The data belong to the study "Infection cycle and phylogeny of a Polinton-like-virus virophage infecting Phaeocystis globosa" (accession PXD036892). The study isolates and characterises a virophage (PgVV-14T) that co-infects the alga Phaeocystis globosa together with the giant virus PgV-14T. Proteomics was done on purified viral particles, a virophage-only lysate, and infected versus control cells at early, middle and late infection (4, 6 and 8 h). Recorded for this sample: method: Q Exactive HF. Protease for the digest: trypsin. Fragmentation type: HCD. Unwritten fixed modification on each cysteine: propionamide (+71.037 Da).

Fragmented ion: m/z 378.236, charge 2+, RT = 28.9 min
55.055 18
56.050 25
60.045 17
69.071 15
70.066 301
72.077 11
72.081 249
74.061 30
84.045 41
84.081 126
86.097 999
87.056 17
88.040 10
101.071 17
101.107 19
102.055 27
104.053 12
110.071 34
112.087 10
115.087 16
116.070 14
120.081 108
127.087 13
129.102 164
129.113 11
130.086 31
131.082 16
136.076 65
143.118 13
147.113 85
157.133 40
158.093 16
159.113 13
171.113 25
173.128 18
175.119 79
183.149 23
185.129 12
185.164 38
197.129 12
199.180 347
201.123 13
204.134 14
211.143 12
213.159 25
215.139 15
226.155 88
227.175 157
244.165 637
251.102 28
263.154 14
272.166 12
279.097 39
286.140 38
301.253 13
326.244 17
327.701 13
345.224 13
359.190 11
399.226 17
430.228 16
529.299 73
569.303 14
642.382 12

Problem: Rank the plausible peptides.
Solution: LLVADPK (almost certain, 99%)

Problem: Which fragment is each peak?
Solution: 70.066 immonium P, 72.081 immonium V, 84.081 immonium K-NH3, 86.097 immonium L/I, 88.040 immonium D, 101.107 immonium K, 129.102 y1-H2O+, 130.086 y1-NH3+, 143.118 int. VA-CO, 147.113 y1+, 171.113 int. VA, 185.164 int. LV-CO, 199.180 a2+, 213.159 int. LV, 226.155 y2-H2O+, 227.175 b2+, 244.165 y2+, 286.140 int. VAD, 326.244 b3+, 359.190 y3+, 399.226 int. LVAD, 430.228 y4+, 529.299 y5+, 642.382 y6+

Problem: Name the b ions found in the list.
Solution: b2 and b3.

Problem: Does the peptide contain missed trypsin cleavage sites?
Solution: There are none.

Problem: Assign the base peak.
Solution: The peak at m/z 86.097 is immonium L/I: the immonium ion of leucine or isoleucine.

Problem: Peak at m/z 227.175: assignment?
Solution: mz=227.175; ion=b2+; description=the first 2 residues (LL), charge 1+